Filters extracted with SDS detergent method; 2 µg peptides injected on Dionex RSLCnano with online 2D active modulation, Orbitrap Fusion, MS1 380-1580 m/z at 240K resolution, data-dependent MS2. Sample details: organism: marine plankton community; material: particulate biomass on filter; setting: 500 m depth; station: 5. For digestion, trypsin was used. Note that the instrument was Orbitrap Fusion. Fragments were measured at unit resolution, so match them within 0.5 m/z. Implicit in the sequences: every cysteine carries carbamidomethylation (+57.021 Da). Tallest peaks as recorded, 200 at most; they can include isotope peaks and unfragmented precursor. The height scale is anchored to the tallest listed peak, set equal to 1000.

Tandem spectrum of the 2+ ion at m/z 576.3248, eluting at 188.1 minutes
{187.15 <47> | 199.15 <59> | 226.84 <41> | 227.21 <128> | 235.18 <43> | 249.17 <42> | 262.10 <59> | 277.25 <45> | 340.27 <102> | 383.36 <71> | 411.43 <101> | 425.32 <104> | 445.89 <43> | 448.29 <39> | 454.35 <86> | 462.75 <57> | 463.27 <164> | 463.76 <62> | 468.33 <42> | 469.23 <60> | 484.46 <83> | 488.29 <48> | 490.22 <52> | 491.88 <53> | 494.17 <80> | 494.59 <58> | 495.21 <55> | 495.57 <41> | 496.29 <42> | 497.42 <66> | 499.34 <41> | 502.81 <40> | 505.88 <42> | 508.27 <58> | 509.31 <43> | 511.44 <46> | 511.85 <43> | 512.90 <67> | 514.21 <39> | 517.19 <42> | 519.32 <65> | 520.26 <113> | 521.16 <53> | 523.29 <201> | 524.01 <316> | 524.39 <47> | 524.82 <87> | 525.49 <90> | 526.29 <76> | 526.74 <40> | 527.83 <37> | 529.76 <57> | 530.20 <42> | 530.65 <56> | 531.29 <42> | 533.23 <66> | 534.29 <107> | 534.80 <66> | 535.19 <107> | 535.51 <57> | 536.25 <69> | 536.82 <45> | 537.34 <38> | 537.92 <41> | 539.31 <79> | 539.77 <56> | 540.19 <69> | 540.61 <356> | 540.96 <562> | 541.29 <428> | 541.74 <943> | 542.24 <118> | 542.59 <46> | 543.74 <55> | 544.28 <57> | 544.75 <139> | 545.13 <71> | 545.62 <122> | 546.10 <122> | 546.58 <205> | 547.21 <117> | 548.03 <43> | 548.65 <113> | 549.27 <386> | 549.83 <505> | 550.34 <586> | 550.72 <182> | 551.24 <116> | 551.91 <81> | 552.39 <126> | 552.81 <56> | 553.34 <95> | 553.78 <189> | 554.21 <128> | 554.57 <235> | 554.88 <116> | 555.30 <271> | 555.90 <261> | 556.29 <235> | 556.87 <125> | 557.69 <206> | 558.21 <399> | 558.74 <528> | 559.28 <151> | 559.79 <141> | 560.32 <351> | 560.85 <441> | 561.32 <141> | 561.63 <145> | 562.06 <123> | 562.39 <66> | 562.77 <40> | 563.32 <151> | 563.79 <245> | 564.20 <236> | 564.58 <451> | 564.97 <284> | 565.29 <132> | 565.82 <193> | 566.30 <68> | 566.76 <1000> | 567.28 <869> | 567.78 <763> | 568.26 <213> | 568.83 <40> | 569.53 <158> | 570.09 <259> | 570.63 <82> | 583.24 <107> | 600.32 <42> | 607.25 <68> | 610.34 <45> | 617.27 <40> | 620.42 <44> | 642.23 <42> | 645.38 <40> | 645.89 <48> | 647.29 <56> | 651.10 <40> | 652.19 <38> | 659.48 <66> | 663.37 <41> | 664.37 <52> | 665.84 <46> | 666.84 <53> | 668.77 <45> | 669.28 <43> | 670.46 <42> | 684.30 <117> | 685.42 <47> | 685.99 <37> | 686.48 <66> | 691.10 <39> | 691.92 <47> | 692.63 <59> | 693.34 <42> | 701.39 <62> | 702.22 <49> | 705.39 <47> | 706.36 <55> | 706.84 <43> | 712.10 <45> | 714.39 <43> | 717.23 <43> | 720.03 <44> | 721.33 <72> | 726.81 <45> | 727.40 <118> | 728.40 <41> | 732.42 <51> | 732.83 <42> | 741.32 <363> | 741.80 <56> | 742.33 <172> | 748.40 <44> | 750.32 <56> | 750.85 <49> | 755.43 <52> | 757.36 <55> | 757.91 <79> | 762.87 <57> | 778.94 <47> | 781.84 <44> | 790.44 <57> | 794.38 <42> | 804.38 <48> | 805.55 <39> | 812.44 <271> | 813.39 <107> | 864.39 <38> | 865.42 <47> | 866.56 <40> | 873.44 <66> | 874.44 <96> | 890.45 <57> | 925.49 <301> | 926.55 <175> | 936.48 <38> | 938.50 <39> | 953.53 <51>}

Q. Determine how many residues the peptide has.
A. It contains 11 residues.

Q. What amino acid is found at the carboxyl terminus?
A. Arginine (R)

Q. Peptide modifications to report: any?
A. No, nothing to report.

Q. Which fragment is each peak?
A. y2+ +SR at 262.10, y3+ +Y at 425.32, y5+ +SA at 583.24, y6+ +T at 684.30, y7+ +G at 741.32, y8+ +A at 812.44, y9+ +I at 925.49, y9++ at 463.27, b2+ +IL at 227.21, b3+ +I at 340.27, b4+ +A at 411.43, b5+ +G at 468.33, b6+ +T at 569.53, b8+ +SA at 727.40, b9+ +Y at 890.45, precursor-H2O++ at 567.28, y6+ isotope at 685.42, b8+ isotope at 728.40, y8+ isotope at 813.39, y9+ isotope at 926.55

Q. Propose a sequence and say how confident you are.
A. ILIAGTSAYSR
Estimated confidence: 0.99

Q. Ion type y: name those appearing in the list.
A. y2, y3, y5, y6, y7, y8 and y9.

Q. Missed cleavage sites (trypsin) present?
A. No site was missed.

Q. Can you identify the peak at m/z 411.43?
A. The identity of the m/z 411.43 peak is b4+: the first 4 residues (ILIA), charge 1+.